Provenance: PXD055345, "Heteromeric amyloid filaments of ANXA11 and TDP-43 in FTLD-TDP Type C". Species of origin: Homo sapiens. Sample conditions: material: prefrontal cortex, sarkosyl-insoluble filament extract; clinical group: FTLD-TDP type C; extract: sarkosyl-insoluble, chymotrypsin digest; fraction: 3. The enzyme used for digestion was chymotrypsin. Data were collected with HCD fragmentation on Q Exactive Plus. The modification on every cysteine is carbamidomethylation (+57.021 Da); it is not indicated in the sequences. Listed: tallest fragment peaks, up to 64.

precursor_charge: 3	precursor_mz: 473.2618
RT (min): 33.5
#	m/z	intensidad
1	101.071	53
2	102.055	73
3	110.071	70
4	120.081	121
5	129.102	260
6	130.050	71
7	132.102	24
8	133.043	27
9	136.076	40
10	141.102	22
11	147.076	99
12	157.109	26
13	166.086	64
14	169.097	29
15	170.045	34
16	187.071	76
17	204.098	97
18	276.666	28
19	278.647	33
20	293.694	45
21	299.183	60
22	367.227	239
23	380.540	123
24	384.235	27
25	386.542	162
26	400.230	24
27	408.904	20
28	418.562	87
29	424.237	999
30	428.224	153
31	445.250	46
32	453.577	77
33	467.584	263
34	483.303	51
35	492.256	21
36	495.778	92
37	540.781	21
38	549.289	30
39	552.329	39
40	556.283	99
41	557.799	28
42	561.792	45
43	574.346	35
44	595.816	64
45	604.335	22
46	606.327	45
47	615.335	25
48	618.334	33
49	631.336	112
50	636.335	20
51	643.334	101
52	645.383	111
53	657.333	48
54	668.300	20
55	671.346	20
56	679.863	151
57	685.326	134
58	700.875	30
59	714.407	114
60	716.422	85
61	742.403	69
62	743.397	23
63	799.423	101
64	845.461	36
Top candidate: RAAEQEAARRIF
Reliability: 99%
Modified residues: none | Molecular formula: C60H100N22O18 | Mass error: +3.5 ppm | Neutral mass: 1416.764 Da | Order not shown by the fragments: A7-R9, R10-I11
Marked peaks: 166.086 is y1; 367.227 is y6++; 495.778 is y8++; 595.816 is y10++; 631.336 is y11++; 299.183 is b3; 428.224 is b4; 556.283 is b5; 278.647 is b5++; 685.326 is b6; 492.256 is b9++; 574.346 is y4-NH3; 645.383 is y5-NH3; 716.422 is y6-NH3; 845.461 is y7-NH3; 668.300 is b6-NH3; 561.792 is b10-NH3++; 618.334 is b11-NH3++; 400.230 is a4; 657.333 is a6; 467.584 is p-NH3+++; 101.071 is Imm-Q; 102.055 is Imm-E; 120.081 is Imm-F